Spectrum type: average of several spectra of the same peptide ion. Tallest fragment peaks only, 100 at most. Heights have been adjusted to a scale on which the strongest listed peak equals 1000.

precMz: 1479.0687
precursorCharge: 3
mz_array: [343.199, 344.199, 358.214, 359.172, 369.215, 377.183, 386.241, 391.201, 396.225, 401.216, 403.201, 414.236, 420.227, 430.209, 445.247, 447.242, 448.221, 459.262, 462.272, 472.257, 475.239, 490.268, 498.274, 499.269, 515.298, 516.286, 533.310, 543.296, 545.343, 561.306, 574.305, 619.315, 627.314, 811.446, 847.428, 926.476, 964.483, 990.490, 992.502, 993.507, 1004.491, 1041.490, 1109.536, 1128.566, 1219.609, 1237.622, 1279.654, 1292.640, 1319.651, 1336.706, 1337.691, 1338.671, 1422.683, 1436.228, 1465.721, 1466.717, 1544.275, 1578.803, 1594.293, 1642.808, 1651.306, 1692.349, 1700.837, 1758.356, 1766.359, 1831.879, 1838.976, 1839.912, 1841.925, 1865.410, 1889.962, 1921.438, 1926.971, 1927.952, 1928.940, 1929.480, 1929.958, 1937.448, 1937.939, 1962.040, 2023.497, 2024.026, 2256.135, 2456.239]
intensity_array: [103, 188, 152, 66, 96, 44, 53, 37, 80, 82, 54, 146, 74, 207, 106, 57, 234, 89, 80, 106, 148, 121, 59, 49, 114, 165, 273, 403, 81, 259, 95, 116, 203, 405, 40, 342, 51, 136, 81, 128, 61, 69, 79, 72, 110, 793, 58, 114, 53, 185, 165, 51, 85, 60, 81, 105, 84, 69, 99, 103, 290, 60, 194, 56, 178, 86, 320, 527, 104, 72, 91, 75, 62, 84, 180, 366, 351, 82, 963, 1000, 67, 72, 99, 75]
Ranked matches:
1. AFATGLPVFMVNTNTWQTSLSLQSFN[+0.9840]LEVPVDDHERIEK [0.99]
Mods: deamidation on N26
Elemental formula: C199H304N50O63S
Share of listed intensity explained: 65%
Order not shown by the fragments: A1-T4, P7-V8, T13-T15, W16-T18, S19-L20, S21-Q23, S24-F25, P30-V31, H34-E35, I37-K39
Matched peaks: 343.199 = int ATGL | 344.199 = int PVF | 369.215 = int TGLP | 377.183 = int FATG | 391.201 = b4 | 420.227 = a5 | 430.209 = b5-H2O | 448.221 = b5 | 475.239 = int PVFM | 533.310 = a6 | 543.296 = b6-H2O | 545.343 = y4 | 561.306 = b6 | 574.305 = int PVFMV | 619.315 = y10++ | 811.446 = y6 | 847.428 = y14++ | 926.476 = y7 | 964.483 = y16++ | 1041.490 = y8 | 1128.566 = y19++ | 1219.609 = y10-H2O | 1237.622 = y10 | 1319.651 = y11-NH3 | 1336.706 = y11 | 1337.691 = y11 iso1 | 1436.228 = y24++ | 1465.721 = y12 | 1466.717 = y12 iso1 | 1578.803 = y13 | 1594.293 = y27++ | 1642.808 = y28-NH3++ | 1651.306 = y28++ | 1692.349 = y29-NH3++ | 1700.837 = y29++ | 1766.359 = y30++ | 1839.912 = y31++ | 1927.952 = y16 | 1928.940 = y33-H2O++ | 1929.480 = y33-NH3++ | 1929.958 = y33-NH3++ iso1 | 1937.448 = b35-NH3++ | 1937.939 = y33++ | 2024.026 = b36++ | 2256.135 = y19 | 2456.239 = y21

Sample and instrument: Organism of origin: Escherichia coli. The fragments were produced by HCD.